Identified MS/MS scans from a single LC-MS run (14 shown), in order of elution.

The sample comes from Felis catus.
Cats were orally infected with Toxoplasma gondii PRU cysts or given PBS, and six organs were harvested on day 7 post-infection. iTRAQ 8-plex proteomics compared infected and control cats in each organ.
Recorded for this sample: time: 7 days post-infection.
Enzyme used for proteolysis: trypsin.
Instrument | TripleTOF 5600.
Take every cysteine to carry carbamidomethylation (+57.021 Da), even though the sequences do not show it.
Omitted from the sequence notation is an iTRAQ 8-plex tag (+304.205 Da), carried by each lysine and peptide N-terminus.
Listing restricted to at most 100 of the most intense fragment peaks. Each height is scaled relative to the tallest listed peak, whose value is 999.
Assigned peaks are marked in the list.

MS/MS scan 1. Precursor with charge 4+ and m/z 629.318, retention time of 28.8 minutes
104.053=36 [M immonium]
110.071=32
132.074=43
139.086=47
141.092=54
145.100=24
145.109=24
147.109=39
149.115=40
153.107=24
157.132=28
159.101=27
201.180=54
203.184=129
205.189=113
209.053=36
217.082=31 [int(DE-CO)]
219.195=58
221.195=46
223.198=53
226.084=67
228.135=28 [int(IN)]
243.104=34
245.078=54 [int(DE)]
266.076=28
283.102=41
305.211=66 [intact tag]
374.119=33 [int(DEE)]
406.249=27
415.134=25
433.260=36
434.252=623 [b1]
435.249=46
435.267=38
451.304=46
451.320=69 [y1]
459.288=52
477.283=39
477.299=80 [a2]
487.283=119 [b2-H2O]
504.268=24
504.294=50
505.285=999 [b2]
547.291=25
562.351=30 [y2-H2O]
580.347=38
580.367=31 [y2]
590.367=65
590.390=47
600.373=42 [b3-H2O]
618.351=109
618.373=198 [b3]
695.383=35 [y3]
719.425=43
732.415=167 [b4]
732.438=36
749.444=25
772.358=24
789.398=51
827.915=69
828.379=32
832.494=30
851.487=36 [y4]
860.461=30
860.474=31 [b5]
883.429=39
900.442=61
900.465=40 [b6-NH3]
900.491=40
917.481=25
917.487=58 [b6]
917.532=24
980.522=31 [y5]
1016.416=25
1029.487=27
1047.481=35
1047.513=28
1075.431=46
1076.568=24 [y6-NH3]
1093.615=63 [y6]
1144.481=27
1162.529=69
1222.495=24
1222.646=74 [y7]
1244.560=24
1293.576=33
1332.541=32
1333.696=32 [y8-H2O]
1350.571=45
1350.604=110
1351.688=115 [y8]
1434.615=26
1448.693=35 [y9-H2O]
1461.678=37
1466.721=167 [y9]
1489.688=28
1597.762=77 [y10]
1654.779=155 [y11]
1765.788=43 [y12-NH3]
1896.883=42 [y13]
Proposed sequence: EAINQGMDEELERDEK (prob. 99%)
Mods: only the fixed ones; Bond coverage: 15 of 15; Source protein: Pyruvate dehydrogenase E1 component subunit beta (PDHB, A0ABI7YSZ8); Neutral mass: 2513.243 Da; Residues the ladder does not order: none

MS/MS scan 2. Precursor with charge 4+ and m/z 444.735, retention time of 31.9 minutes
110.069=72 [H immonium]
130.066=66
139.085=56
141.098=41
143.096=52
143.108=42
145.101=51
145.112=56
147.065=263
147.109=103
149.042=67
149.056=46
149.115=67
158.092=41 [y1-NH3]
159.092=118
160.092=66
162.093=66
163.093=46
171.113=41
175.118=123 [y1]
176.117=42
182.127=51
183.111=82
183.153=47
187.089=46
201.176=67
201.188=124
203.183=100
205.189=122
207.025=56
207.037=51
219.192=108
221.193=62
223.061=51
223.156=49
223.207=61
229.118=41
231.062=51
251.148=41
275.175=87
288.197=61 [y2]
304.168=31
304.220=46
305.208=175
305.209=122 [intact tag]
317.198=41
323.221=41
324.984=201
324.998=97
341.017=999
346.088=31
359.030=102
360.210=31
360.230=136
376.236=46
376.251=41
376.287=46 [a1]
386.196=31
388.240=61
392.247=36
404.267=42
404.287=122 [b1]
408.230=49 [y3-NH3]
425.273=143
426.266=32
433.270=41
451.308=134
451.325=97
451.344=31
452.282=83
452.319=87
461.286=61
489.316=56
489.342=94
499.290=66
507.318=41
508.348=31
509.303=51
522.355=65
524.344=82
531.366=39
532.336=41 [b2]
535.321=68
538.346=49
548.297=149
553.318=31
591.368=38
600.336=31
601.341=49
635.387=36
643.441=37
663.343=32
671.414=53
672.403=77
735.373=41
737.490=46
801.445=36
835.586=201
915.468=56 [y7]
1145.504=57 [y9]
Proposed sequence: VQVDDDEFVHIR (prob. 90%)
Mods: only the fixed ones; Bond coverage: 6 of 11; Source protein: Cystatin domain-containing protein (CSTB, A0ABI7XP06); Neutral mass: 1774.911 Da; Residues the ladder does not order: D6-H10

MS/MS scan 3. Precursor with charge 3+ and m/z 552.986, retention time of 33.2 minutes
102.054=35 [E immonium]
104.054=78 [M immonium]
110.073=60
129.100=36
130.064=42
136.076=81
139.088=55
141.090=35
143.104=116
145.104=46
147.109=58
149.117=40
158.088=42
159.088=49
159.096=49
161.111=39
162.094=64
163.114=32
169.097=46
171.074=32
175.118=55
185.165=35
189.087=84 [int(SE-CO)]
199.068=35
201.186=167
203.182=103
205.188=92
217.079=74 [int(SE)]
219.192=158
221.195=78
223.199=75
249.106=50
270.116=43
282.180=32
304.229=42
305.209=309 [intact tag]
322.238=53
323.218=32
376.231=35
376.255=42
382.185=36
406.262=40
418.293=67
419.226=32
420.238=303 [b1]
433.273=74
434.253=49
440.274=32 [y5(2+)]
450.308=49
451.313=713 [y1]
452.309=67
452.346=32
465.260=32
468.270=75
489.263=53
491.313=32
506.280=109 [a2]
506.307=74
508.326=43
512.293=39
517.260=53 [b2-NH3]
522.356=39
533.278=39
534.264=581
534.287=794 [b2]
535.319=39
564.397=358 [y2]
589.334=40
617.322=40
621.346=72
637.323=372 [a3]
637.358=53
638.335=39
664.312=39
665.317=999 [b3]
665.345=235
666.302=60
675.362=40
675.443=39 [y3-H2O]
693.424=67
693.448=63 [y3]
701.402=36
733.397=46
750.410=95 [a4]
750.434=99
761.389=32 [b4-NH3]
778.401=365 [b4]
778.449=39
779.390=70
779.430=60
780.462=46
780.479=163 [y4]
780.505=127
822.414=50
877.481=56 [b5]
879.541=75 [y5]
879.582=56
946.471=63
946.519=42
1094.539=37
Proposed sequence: DNMLVSELK (prob. 99%)
Mods: only the fixed ones; Bond coverage: 8 of 8; Source protein: Ubiquitin-like protein ISG15 (ISG15, B3IX46); Neutral mass: 1655.936 Da; Residues the ladder does not order: none

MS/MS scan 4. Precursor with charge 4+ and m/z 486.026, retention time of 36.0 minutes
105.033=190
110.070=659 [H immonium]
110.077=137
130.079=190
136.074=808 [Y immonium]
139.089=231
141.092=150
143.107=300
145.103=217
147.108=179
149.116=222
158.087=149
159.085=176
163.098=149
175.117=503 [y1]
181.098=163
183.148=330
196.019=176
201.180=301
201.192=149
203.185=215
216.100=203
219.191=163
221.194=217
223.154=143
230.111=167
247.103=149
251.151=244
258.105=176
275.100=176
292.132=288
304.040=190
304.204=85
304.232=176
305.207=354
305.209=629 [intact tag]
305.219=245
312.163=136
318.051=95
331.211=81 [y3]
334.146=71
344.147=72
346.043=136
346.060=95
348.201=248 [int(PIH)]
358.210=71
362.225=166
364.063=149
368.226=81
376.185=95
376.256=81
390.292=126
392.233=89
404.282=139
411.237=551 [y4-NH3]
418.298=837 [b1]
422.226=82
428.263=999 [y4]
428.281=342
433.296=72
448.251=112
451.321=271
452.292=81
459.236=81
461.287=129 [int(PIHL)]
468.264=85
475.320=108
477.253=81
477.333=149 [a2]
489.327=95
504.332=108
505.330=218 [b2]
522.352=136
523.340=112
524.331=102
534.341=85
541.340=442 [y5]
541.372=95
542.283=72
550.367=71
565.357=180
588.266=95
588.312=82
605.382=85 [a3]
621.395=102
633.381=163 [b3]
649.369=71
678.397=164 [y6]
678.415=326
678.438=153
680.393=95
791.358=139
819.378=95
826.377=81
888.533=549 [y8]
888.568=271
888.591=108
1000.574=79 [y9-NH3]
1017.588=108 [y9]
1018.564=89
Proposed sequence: LSQYQEPIHLPGVR (prob. 99%)
Mods: only the fixed ones; Bond coverage: 10 of 13; Source protein: Propionyl-CoA carboxylase alpha chain, mitochondrial (PCCA, A0ABI7WMW2); Neutral mass: 1940.075 Da; Residues the ladder does not order: Y4-Q5, P7-I8, G12-V13

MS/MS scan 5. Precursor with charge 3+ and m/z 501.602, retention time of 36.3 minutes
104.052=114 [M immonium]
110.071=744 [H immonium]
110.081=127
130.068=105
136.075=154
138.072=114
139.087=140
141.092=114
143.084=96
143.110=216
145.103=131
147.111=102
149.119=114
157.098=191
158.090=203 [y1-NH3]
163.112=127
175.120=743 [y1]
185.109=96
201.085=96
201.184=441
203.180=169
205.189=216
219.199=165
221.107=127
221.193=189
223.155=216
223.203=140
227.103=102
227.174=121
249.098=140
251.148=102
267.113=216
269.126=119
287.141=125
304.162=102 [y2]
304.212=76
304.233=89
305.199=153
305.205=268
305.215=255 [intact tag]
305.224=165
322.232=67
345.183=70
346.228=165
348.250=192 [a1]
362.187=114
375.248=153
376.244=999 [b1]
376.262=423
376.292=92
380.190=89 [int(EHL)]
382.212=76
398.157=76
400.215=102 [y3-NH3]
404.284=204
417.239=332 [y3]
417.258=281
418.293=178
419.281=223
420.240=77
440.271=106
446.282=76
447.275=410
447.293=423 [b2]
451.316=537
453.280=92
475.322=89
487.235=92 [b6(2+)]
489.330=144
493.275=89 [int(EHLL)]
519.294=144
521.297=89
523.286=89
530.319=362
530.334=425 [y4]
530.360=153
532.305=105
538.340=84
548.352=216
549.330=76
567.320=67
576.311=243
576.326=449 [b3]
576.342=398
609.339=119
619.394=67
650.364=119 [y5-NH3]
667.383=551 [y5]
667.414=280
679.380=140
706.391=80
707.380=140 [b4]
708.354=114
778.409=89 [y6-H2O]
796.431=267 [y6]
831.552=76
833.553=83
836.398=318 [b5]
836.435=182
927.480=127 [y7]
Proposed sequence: AAEMEHLLER (prob. 99%)
Mods: only the fixed ones; Bond coverage: 9 of 9; Source protein: RING-type E3 ubiquitin transferase (SYVN1, A0ABI7ZUI2); Neutral mass: 1501.784 Da; Residues the ladder does not order: none

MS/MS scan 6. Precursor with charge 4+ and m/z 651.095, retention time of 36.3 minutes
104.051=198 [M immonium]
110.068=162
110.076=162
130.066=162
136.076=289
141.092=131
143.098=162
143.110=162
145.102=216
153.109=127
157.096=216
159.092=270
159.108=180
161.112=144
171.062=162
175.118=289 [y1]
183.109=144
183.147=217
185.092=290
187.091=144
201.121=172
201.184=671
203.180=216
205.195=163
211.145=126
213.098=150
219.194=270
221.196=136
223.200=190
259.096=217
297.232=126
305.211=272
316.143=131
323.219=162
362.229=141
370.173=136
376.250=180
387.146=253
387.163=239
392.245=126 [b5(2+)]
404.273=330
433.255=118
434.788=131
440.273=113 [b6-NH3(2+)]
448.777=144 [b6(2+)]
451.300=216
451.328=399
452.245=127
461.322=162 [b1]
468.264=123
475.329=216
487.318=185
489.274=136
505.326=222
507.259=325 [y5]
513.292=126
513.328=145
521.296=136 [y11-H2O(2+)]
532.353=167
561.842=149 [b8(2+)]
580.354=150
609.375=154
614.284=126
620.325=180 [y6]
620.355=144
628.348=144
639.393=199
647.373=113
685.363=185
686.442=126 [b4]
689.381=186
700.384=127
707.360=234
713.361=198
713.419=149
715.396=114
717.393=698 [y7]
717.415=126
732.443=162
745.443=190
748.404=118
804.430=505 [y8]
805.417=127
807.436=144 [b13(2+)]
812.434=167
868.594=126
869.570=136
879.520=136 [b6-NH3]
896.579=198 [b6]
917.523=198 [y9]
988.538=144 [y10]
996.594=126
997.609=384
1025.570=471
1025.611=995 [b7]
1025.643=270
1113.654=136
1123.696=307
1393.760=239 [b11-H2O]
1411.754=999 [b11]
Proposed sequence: RPAGPLEPSSDMAALSPLTSSGR (prob. 99%)
Mods: only the fixed ones; Bond coverage: 14 of 22; Source protein: Caspase recruitment domain-containing protein (MAVS, A0ABI8AKZ1); Neutral mass: 2600.351 Da; Residues the ladder does not order: P2-G4, S9-D11, M12-A13, T19-G22

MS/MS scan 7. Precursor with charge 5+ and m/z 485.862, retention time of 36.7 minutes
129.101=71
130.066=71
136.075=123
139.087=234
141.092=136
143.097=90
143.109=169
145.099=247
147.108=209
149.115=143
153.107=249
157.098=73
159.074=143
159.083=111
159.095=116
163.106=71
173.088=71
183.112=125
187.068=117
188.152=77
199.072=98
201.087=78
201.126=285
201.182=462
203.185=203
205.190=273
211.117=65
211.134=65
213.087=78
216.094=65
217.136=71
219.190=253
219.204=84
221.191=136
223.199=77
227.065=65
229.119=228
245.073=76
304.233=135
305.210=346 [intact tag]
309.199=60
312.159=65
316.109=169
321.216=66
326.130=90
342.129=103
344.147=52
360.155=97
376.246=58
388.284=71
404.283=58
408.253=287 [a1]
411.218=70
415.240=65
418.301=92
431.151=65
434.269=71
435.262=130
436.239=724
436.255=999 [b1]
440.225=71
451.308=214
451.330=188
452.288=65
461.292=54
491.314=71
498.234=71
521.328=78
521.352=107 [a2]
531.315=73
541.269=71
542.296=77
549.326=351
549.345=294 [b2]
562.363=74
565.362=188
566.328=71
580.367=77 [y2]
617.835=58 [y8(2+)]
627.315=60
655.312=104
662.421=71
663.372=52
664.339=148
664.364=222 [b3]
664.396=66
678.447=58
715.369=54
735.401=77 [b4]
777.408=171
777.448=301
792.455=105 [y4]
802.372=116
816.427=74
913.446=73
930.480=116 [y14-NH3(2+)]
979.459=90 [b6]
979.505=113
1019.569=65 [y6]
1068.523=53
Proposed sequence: MLDAEDIVNTARPDEK (prob. 99%)
Mods: only the fixed ones; Bond coverage: 9 of 15; Source protein: Actinin alpha 4 (ACTN4, A0ABI8AA22); Neutral mass: 2424.274 Da; Residues the ladder does not order: E5-D6, I7-V8, N9-T10, A11-R12, P13-D14, E15-K16

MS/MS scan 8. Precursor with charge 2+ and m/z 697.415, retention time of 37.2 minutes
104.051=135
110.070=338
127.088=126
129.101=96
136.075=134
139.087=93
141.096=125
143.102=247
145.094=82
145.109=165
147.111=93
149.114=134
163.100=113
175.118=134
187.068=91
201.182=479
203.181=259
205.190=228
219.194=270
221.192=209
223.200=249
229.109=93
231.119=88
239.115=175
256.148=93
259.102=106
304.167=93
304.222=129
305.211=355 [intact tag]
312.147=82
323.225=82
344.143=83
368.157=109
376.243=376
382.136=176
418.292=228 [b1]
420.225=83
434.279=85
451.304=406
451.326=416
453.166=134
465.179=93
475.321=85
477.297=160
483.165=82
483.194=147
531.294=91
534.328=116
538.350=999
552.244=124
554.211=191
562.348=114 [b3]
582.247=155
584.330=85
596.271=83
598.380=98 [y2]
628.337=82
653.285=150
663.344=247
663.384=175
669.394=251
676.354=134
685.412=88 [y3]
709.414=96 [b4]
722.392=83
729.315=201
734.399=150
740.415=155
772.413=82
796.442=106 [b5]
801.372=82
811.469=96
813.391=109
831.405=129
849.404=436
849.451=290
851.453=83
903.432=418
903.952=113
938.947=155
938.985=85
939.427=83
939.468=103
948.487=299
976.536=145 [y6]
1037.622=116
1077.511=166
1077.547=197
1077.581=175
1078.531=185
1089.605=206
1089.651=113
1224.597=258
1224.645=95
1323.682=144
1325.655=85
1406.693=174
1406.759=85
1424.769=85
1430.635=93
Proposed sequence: LSGFSFK (prob. 90%)
Mods: only the fixed ones; Bond coverage: 4 of 6; Source protein: Myristoylated alanine-rich C-kinase substrate (MARCKS, A0ABI7XDR7); Neutral mass: 1392.815 Da; Residues the ladder does not order: S2-G3, F6-K7

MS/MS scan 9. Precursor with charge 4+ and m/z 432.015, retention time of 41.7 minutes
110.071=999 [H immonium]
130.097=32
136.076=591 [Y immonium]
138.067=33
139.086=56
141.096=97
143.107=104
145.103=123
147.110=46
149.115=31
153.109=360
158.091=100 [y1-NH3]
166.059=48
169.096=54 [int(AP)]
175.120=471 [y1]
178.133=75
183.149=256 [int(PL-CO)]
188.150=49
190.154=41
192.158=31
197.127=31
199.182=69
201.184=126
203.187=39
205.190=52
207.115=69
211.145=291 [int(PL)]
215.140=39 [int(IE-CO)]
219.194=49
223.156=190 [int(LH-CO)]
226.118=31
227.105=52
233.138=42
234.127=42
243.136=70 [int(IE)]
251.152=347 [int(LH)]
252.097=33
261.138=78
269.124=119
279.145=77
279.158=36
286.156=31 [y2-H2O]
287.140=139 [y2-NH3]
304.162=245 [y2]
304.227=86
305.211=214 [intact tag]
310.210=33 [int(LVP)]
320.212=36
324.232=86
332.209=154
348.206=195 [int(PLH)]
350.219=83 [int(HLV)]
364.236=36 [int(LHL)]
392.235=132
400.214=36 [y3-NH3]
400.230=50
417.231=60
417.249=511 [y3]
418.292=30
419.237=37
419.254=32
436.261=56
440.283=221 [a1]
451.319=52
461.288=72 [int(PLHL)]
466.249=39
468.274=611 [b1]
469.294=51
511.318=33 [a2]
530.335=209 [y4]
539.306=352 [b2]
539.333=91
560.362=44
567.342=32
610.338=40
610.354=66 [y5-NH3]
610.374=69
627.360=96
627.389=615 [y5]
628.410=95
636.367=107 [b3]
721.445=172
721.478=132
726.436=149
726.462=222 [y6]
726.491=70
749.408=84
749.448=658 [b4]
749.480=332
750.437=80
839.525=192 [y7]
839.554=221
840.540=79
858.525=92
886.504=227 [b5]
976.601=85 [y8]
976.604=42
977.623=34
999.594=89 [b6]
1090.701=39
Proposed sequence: YAPLHLVPLIER (prob. 99%)
Mods: only the fixed ones; Bond coverage: 11 of 11; Neutral mass: 1724.031 Da; Residues the ladder does not order: none

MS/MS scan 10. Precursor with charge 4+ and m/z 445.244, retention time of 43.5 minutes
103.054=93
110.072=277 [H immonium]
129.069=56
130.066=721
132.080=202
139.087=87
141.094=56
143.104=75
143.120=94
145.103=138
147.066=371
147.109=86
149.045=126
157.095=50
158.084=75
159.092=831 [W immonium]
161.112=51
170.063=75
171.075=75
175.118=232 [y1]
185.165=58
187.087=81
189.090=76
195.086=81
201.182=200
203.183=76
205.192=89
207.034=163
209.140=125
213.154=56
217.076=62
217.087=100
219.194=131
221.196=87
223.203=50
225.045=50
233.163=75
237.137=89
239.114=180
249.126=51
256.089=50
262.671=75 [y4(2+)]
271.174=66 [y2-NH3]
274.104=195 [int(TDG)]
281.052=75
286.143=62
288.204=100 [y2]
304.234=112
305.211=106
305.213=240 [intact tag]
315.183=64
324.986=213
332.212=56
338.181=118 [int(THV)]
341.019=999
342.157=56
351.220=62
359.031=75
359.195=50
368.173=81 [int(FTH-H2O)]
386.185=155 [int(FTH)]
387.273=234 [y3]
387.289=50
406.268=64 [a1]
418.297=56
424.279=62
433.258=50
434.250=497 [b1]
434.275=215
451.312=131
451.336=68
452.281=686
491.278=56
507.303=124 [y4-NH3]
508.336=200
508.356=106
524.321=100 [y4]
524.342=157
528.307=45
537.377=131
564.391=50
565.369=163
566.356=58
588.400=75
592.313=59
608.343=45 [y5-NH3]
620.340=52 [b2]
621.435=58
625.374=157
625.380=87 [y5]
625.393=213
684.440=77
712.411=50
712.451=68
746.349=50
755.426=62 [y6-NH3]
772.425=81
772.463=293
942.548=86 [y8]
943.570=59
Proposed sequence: EWTDGLFTHVLR (prob. 99%)
Mods: only the fixed ones; Bond coverage: 8 of 11; Source protein: AAA+ ATPase domain-containing protein (DYNC1H1, A0ABI7XU61); Neutral mass: 1776.947 Da; Residues the ladder does not order: T3-D4, G5-F7

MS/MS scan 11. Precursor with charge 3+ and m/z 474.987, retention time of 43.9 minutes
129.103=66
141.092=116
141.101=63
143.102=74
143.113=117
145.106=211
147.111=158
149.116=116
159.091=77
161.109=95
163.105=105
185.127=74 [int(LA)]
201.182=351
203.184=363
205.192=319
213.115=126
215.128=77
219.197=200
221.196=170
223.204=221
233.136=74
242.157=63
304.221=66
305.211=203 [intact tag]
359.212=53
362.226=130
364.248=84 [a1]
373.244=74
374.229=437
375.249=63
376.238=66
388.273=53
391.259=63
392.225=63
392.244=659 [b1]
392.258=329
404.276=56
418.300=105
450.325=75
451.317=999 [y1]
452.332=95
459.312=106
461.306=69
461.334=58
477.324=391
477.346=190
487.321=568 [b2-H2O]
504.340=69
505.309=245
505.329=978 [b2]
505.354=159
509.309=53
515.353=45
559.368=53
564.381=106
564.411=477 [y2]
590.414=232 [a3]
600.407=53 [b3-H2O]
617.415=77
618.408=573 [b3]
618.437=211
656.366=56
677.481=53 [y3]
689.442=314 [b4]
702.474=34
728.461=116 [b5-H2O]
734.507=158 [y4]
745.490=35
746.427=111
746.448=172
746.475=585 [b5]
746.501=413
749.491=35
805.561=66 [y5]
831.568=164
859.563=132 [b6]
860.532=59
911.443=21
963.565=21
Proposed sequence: SLLAGLLK (prob. 99%)
Mods: only the fixed ones; Bond coverage: 7 of 7; Source protein: non-specific serine/threonine protein kinase (AKT2, A0ABI8ANF6); Neutral mass: 1421.939 Da; Residues the ladder does not order: none

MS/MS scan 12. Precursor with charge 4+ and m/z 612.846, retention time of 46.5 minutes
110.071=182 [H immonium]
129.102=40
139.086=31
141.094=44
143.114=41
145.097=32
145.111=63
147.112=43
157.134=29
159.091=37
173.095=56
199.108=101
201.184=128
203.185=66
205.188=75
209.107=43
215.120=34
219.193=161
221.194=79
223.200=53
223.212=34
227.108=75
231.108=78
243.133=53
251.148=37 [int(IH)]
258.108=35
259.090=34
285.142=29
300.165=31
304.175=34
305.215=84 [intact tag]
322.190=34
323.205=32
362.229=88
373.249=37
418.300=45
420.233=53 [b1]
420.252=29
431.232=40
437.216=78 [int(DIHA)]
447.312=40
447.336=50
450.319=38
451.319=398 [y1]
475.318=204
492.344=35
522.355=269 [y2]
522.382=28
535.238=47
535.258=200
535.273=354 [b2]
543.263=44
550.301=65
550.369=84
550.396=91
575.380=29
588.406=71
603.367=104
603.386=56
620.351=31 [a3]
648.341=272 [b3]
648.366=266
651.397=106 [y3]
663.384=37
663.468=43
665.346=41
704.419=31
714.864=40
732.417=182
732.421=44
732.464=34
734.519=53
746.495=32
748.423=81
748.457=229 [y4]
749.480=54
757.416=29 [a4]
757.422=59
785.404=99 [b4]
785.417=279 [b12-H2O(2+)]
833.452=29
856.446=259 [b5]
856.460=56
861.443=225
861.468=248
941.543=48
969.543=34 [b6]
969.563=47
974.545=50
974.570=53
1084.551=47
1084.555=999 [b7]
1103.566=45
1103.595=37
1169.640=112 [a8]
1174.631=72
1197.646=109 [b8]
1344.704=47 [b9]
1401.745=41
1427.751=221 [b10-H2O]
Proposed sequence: DDIHALDIFTAALPEAK (prob. 99%)
Mods: only the fixed ones; Bond coverage: 13 of 16; Source protein: Ring finger protein 213 (RNF213, A0ABI7Z923); Neutral mass: 2447.355 Da; Residues the ladder does not order: T10-L13

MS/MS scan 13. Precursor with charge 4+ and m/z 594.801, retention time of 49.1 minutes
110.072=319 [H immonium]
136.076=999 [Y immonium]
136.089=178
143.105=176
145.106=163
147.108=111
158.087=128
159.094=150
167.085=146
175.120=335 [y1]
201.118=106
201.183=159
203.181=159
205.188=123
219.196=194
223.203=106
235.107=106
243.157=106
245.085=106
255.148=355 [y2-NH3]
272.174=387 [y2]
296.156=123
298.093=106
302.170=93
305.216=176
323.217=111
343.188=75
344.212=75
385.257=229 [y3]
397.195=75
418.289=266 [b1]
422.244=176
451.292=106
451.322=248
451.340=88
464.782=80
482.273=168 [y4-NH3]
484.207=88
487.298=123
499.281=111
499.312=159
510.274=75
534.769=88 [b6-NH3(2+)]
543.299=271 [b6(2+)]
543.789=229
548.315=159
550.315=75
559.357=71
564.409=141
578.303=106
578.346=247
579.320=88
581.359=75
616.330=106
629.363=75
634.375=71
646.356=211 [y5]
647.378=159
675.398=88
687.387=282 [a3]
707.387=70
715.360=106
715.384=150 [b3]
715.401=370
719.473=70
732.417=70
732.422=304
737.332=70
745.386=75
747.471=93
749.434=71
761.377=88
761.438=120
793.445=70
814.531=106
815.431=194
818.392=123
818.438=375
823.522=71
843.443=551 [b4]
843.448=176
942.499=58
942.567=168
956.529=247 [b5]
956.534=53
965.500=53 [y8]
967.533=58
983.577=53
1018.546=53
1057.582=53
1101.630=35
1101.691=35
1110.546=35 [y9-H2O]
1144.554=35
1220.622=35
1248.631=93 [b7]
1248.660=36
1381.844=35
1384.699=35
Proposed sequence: ICHQIEYYFGDFNLPR (prob. 99%)
Mods: only the fixed ones; Bond coverage: 11 of 15; Source protein: Small RNA binding exonuclease protection factor La (SSB, A0ABI7ZJN1); Neutral mass: 2375.175 Da; Residues the ladder does not order: C2-H3, F9-D11, F12-N13

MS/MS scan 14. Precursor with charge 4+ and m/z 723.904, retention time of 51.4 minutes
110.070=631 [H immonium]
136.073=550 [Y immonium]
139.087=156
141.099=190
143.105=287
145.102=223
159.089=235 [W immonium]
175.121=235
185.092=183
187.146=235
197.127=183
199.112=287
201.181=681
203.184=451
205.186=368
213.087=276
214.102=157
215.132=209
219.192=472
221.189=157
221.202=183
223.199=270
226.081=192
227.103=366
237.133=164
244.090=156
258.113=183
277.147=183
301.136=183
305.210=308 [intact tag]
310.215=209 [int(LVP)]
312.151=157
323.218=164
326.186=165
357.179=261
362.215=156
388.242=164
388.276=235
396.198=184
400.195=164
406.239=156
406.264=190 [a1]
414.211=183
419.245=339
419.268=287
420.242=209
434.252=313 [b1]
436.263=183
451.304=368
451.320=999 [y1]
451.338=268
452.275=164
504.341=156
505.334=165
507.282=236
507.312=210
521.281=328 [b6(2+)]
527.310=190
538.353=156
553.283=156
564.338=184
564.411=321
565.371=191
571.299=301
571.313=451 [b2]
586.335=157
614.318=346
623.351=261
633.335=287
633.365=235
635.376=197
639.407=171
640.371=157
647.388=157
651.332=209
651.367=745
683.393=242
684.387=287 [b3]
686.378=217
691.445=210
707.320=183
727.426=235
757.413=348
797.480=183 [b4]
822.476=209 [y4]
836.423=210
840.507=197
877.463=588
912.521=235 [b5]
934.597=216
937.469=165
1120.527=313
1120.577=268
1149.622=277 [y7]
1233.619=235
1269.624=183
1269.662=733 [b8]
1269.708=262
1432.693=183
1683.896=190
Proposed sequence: EHLIDELDYVLVPTEAWNK (prob. 90%)
Mods: only the fixed ones; Bond coverage: 10 of 18; Source protein: Ubiquitin carboxyl-terminal hydrolase (USP4, A0ABI7ZS86); Neutral mass: 2891.587 Da; Residues the ladder does not order: L7-D8, Y9-V12, P13-E15, A16-N18